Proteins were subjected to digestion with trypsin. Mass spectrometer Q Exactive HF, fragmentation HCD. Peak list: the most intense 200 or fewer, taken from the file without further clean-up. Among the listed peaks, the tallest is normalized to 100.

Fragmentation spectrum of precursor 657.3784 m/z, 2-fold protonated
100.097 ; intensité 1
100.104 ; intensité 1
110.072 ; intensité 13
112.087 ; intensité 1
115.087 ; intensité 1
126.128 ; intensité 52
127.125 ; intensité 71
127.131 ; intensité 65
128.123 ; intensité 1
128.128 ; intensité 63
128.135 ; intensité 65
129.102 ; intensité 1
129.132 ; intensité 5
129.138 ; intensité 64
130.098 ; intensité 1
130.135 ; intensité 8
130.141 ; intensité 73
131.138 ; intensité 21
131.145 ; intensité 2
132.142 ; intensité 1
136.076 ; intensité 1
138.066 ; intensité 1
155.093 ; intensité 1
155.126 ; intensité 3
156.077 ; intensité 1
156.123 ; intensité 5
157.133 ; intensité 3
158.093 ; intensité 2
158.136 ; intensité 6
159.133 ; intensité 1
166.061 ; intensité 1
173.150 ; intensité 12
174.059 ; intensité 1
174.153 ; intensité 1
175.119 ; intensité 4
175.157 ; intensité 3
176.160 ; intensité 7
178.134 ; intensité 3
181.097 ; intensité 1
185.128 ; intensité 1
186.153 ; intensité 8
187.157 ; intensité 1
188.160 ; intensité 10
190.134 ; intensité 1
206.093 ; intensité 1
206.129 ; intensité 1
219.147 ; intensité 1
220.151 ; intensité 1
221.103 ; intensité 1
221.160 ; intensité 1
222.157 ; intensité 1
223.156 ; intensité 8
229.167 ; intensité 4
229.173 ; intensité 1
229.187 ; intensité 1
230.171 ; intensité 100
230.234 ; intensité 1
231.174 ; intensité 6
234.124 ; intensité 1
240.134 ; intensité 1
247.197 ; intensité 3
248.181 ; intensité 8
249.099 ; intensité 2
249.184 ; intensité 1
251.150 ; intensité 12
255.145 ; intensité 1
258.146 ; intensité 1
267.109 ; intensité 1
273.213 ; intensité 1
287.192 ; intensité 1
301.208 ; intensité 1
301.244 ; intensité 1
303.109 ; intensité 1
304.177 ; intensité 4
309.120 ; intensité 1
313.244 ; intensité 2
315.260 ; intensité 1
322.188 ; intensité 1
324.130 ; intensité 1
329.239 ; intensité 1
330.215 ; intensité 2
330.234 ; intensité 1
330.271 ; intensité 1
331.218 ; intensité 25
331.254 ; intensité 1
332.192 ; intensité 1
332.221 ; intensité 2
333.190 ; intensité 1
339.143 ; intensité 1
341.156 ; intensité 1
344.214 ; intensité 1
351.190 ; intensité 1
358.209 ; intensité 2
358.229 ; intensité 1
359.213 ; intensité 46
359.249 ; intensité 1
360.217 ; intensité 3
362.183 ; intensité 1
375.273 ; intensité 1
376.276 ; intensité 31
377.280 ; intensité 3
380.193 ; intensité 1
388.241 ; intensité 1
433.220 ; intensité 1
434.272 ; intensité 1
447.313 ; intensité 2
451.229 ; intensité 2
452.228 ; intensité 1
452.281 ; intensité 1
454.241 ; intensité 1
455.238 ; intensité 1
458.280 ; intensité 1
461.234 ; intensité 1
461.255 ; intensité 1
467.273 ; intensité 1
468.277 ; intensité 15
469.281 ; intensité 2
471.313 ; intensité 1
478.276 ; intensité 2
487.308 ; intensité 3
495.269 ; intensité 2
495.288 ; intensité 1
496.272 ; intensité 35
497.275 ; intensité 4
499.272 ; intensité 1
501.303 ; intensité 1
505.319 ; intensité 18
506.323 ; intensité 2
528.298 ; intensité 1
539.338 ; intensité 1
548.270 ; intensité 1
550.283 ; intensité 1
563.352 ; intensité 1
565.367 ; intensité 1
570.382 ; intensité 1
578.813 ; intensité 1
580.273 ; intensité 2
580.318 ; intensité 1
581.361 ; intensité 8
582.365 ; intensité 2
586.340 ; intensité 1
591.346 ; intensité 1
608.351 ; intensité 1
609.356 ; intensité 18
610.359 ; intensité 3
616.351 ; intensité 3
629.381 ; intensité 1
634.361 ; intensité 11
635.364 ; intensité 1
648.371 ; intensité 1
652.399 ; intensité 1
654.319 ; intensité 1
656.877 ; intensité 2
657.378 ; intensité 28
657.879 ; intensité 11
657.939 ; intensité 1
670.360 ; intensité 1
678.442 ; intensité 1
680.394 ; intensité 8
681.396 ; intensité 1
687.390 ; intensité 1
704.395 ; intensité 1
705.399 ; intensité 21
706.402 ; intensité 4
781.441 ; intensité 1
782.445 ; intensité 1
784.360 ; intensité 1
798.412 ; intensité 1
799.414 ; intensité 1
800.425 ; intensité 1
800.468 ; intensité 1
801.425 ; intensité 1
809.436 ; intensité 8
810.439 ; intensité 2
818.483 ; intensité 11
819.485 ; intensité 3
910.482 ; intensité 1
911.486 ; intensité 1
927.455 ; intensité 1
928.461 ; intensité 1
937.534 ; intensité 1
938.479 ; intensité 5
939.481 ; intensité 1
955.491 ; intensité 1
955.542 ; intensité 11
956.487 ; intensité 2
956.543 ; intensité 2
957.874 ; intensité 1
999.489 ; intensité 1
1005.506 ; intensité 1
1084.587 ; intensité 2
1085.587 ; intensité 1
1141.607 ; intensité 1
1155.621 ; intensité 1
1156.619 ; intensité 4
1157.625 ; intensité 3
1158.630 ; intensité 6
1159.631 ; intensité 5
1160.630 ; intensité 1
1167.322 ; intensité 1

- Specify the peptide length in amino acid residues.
  A total of 7 residues.

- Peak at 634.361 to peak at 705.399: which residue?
  The interval measures 71.038 and matches alanine (A), residue mass 71.037.

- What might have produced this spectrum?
  1. (+229.16)-EHLAEEK(+229.16)	confident, 99%

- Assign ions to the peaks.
  imm. H = 110.072 | tag reporter = 126.128 | tag reporter = 127.125 | tag reporter = 127.131 | tag reporter = 128.123 | tag reporter = 128.128 | tag reporter = 128.135 | tag reporter = 129.132 | tag reporter = 129.138 | tag reporter = 130.135 | tag reporter = 130.141 | tag reporter = 131.138 | tag reporter = 131.145 | tag reporter iso1 = 132.142 | internal-LA-28 = 157.133 | internal-LA = 185.128 | internal-HL-28 = 223.156 | intact tag = 230.171 | intact tag iso1 = 231.174 | internal-HL = 251.150 | internal-HLA = 322.188 | a(1) = 331.218 | a(1) iso1 = 332.221 | b(1) = 359.213 | y(1)-17 = 359.249 | b(1) iso1 = 360.217 | y(1) = 376.276 | y(1) iso1 = 377.280 | internal-HLAE = 451.229 | internal-HLAE iso1 = 452.228 | a(2) = 468.277 | a(2) iso1 = 469.281 | y(6)^2 = 478.276 | y(2)-18 = 487.308 | b(2) = 496.272 | b(2) iso1 = 497.275 | y(2) = 505.319 | y(2) iso1 = 506.323 | a(3) = 581.361 | a(3) iso1 = 582.365 | b(3)-18 = 591.346 | b(3) = 609.356 | b(3) iso1 = 610.359 | y(3)-18 = 616.351 | y(3) = 634.361 | y(3) iso1 = 635.364 | p-18^2 = 648.371 | a(4) = 652.399 | p^2 = 657.378 | p^2 iso1 = 657.879 | b(4) = 680.394 | b(4) iso1 = 681.396 | y(4)-18 = 687.390 | y(4) = 705.399 | y(4) iso1 = 706.402 | a(5) = 781.441 | a(5) iso1 = 782.445 | y(5)-18 = 800.468 | b(5) = 809.436 | b(5) iso1 = 810.439 | y(5) = 818.483 | y(5) iso1 = 819.485 | a(6) = 910.482 | a(6) iso1 = 911.486 | y(6)-18 = 937.534 | b(6) = 938.479 | b(6) iso1 = 939.481 | y(6) = 955.542 | y(6) iso1 = 956.543

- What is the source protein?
  Eukaryotic translation initiation factor 5A (EMIHUDRAFT_361748, R1DSV0), residues 137 to 143.

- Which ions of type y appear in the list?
  y1, y2, y3, y4, y5 and y6.